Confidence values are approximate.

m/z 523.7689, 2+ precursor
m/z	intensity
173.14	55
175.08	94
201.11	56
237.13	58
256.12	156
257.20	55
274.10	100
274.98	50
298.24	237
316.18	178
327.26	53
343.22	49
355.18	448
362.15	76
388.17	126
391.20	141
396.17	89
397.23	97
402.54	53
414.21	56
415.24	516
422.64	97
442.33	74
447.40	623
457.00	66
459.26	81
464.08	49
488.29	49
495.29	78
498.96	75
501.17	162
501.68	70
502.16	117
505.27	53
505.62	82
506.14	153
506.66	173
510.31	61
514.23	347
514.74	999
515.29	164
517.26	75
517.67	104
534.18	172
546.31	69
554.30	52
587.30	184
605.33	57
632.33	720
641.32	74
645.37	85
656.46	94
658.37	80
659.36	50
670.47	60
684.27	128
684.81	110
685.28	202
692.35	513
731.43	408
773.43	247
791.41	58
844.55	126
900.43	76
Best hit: DSLVLQEDK
ID confidence: almost certain, 99%
Modified residues: none; Precursor error: -5.6 ppm; Bonds covered: 5 of 8; Protein match: Uncharacterized protein (AB1Y20_010559, A0AB34IQ48); Organism: Prymnesium parvum; Precursor neutral mass: 1045.523 Da; Residues the ladder does not order: D1-S2, L5-Q6, E7-D8
Identified fragments: 175.08 -> a2 | 298.24 -> b3-H2O | 316.18 -> b3 | 391.20 -> y3 | 397.23 -> b4-H2O | 415.24 -> b4 | 510.31 -> b5-H2O | 514.74 -> p-H2O 2+ | 632.33 -> y5 | 656.46 -> b6 | 731.43 -> y6 | 844.55 -> y7 | 900.43 -> b8

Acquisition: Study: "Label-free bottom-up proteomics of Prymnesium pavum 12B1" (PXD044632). Sample organism: Prymnesium parvum. The sample: strain: 12B1; material: lyophilized cell pellet; extract: tryptic peptides (urea/SDS lysate). Digestion enzyme: trypsin. The mass spectrometer used was Orbitrap Fusion, with CID as the fragmentation method. Fragment m/z values are accurate only to about 0.5.